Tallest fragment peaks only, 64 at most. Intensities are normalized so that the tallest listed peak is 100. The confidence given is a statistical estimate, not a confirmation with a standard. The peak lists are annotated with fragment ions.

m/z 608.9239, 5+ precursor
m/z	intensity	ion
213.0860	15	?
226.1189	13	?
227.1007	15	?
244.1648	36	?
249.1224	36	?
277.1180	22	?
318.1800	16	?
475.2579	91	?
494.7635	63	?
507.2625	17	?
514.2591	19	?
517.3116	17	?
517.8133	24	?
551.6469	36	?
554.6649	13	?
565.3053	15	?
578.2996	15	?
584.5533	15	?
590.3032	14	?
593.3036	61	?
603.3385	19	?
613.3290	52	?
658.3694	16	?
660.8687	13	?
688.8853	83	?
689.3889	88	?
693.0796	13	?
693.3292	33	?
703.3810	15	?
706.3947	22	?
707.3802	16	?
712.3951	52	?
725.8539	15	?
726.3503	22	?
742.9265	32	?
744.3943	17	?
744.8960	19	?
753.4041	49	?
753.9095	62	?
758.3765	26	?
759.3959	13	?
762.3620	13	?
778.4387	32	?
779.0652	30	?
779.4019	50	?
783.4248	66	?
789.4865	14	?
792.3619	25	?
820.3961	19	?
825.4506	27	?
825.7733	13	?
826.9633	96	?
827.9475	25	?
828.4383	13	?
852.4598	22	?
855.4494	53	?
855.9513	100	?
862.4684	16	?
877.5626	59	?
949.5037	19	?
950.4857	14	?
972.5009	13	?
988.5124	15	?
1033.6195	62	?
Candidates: no reliable match
Precursor neutral mass: 3039.583 Da

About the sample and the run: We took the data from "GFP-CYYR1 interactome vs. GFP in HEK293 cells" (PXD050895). Origin (species): Homo sapiens. The study asks which proteins interact with the previously uncharacterised protein CYYR1. HEK293 cells were transfected with GFP-CYYR1 or GFP alone, and lysates were purified on GFP-Trap resin and compared by label-free quantitative proteomics, with five biological replicates per condition. Experimental condition: strain: HEK293; material: cell lysate; extract: GFP-Trap affinity pull-down. The digesting enzyme was trypsin. Data were collected with HCD fragmentation on Q Exactive HF-X.